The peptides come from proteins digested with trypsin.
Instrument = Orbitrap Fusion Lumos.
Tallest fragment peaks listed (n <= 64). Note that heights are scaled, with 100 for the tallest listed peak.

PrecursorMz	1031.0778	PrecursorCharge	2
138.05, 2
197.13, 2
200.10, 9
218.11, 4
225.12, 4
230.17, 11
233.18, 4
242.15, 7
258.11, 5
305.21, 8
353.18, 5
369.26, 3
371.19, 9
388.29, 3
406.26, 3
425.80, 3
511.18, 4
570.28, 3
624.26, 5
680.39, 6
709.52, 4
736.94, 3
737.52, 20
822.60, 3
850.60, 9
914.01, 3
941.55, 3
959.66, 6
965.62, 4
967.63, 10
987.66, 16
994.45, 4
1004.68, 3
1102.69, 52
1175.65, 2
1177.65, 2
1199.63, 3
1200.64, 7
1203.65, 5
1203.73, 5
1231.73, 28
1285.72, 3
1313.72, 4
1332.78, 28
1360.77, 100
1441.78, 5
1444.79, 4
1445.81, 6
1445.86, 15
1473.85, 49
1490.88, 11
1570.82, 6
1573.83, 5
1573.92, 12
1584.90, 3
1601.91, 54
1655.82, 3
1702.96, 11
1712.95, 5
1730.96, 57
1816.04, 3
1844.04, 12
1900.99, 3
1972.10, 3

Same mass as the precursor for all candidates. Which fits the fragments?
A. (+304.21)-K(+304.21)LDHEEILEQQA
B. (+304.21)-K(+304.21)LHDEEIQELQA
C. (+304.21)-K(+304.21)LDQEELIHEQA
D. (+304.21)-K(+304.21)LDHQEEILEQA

B
Series b and y, matched ions: 10 for A, 12 for B, 6 for C and 9 for D.

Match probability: 99%
Annotation: y_2-H2O at 200.10, y_2 at 218.11, int. IQ at 242.15, int. QE at 258.11, tag ion at 305.21, int. EIQ-H2O at 353.18, int. EIQ at 371.19, int. HDEE at 511.18, y_5-H2O at 570.28, a_1 at 709.52, b_1 at 737.52, a_2 at 822.60, b_2 at 850.60, b_10-NH3++ at 914.01, a_3 at 959.66, b_3 at 987.66, b_4 at 1102.69, a_5 at 1203.73, b_5 at 1231.73, a_6 at 1332.78, b_6 at 1360.77, a_7 at 1445.86, b_7 at 1473.85, a_8 at 1573.92, b_8 at 1601.91, a_9 at 1702.96, b_9-H2O at 1712.95, b_9 at 1730.96, a_10 at 1816.04, b_10 at 1844.04, b_11 at 1972.10